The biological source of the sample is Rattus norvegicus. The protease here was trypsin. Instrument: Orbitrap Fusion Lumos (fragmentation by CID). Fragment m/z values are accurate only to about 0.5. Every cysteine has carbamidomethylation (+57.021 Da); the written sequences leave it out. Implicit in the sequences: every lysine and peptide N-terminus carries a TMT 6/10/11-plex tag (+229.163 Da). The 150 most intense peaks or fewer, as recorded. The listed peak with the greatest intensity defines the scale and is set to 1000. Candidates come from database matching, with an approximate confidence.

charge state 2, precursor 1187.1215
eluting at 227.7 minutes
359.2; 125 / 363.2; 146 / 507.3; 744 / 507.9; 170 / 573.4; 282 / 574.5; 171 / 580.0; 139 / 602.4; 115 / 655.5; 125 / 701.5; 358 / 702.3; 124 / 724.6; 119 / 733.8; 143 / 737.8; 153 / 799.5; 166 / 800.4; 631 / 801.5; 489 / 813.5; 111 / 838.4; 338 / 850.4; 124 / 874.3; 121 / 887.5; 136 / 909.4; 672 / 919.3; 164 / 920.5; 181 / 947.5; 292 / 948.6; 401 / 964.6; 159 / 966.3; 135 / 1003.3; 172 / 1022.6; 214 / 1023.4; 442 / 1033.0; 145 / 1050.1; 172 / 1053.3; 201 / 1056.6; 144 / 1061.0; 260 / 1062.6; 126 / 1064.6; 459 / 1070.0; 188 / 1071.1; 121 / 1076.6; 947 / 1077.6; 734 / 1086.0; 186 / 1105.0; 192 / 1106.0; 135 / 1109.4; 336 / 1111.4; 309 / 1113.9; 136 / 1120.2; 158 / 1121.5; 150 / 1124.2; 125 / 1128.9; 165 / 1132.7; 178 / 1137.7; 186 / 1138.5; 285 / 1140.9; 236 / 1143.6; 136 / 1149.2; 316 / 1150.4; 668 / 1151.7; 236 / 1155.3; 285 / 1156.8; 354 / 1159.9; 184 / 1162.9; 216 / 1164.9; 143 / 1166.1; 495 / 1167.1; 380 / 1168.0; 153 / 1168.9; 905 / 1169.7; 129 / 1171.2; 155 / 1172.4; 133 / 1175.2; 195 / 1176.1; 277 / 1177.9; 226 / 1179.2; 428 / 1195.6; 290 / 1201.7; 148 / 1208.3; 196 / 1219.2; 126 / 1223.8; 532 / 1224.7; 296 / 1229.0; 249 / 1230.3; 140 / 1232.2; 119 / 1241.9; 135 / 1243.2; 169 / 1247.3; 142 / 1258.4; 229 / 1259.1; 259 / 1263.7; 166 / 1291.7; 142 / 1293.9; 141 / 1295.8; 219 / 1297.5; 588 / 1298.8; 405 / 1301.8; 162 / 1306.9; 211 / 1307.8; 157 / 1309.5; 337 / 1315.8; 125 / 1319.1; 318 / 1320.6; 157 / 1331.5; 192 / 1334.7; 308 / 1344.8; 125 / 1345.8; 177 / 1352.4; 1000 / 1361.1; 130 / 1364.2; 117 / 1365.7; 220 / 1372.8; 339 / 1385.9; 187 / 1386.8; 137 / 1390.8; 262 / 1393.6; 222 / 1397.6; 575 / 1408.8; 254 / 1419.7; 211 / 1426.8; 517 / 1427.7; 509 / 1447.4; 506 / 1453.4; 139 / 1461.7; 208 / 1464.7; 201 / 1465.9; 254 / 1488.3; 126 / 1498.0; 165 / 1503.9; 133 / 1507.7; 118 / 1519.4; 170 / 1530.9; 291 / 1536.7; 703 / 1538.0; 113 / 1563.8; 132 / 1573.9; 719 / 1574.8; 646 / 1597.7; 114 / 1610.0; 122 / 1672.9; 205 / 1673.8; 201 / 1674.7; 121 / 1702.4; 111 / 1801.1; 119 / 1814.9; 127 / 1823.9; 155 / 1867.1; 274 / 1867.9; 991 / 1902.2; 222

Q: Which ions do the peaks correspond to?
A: {"507.3": "y2", "838.4": "y5", "909.4": "y6", "1022.6": "y7", "1150.4": "y8", "1297.5": "y9", "1426.8": "y10", "1573.9": "y11", "1672.9": "y12", "359.2": "b1", "573.4": "b3", "701.5": "b4", "800.4": "b5", "947.5": "b6", "1076.6": "b7", "1223.8": "b8", "1464.7": "b10", "702.3": "b4 iso1", "1077.6": "b7 iso1", "1224.7": "b8 iso1", "1427.7": "y10 iso1", "1574.8": "y11 iso1", "1673.8": "y12 iso1"}

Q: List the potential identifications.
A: ELTQVFEFQLASEDMK (prob. 0.99)

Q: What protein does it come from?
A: 3-alpha-hydroxysteroid dehydrogenase (Akr1c9, P23457), residues 279 to 294.

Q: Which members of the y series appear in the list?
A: y2, y5, y6, y7, y8, y9, y10, y11 and y12.